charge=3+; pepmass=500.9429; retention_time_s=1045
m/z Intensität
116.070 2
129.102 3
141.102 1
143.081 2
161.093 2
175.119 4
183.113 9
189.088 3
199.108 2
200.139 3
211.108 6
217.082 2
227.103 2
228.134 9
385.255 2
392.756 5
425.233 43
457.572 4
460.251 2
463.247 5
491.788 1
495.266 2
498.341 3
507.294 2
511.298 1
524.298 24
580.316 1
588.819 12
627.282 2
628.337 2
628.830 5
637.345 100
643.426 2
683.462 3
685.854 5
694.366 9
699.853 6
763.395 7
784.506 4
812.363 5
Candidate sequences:
1. LNPEKRPGCFLAR 99%
PTMs: none; Theoretical neutral mass: 1499.8031 Da; Precursor mass error: +2.5 ppm; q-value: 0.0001; Protein's organism: Akkermansia muciniphila; Observed mass: 1499.807 Da; Order not fixed by the main ion series: P7-L11
Marked peaks:
637.345,y11²⁺
425.233,y11³⁺
524.298,y9²⁺
588.819,y10²⁺
228.134,b2
694.366,y12²⁺
763.395,y7
211.108,b2-NH3
628.830,y11-NH3²⁺
463.247,y12³⁺
685.854,y12-NH3²⁺
175.119,y1
200.139,a2
199.108,int(PE-CO)
628.337,b11²⁺
227.103,int(PE)
495.266,p-NH3³⁺
460.251,y8²⁺
511.298,int(PEKR)

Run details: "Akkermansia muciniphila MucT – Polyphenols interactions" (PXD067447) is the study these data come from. Sample from Akkermansia muciniphila ATCC BAA-835. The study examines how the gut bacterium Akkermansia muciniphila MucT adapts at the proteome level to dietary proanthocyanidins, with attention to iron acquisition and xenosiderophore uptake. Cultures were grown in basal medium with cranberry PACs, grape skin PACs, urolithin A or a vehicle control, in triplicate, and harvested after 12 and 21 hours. The sample: strain: MucT (ATCC BAA-835); material: cells; medium: basal medium; treatment: vehicle control; time: 21 h. The enzyme used for digestion was trypsin. Acquired on Orbitrap Exploris 480 with HCD.